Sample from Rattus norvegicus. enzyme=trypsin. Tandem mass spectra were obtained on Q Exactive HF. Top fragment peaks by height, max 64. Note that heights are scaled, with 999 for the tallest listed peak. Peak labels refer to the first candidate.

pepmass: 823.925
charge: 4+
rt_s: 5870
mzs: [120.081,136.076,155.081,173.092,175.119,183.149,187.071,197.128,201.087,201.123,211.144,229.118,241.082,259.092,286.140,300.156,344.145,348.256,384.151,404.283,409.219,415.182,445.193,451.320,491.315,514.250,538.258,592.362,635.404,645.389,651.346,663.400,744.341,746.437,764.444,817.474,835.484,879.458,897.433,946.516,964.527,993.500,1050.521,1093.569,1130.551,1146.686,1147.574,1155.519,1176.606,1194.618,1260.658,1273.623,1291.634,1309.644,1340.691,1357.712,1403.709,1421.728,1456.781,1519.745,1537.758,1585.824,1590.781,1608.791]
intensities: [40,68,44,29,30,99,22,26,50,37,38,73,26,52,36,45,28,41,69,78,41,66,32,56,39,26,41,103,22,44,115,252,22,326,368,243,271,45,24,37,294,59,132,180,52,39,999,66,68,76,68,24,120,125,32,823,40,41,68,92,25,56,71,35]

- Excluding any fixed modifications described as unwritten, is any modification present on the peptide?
  Yep: a TMTpro tag on the N-terminus.

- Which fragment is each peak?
  175.119 (y1), 409.219 (y3), 538.258 (y4), 651.346 (y5), 879.458 (y7), 993.500 (y8), 1050.521 (y9), 1147.574 (y10), 1260.658 (y11), 1357.712 (y12), 1456.781 (y13), 1585.824 (y14), 404.283 (b1), 491.315 (b2), 592.362 (b3), 663.400 (b4), 764.444 (b5), 835.484 (b6), 964.527 (b7), 1093.569 (b8), 1194.618 (b9), 1309.644 (b10), 1537.758 (b12), 1608.791 (b13), 1130.551 (y10-NH3), 1340.691 (y12-NH3), 645.389 (b4-H2O), 746.437 (b5-H2O), 817.474 (b6-H2O), 946.516 (b7-H2O), 1176.606 (b9-H2O), 1291.634 (b10-H2O), 1519.745 (b12-H2O), 1590.781 (b13-H2O), 635.404 (a4), 155.081 (PG internal), 173.092 (TA internal), 183.149 (PL-CO internal), 187.071 (DA internal), 197.128 (VP internal), 201.087 (AE internal), 201.123 (DI-CO internal), 211.144 (PL internal), 229.118 (DI internal), 241.082 (EE-H2O internal), 259.092 (EE internal), 286.140 (DAV internal), 300.156 (IDA internal), 344.145 (DID internal), 384.151 (PGND internal), 415.182 (DIDA internal), 445.193 (TDID internal), 120.081 (immonium F)

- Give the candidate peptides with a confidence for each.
  (+304.21)-VSTATAEETDIDAVEVPLPGNDILEFSR [99%]

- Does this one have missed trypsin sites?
  The peptide contains none.

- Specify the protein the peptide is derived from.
  Carboxyl-terminal PDZ ligand of neuronal nitric oxide synthase protein (Nos1ap, O54960), residues 203 to 230; number of other genes with the same peptide: 2.

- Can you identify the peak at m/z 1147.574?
  At m/z 1147.574: y10, corresponding to the last 10 residues (PGNDILEFSR), charge 1+.

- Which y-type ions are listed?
  y1, y3, y4, y5, y7, y8, y9, y10, y11, y12, y13 and y14.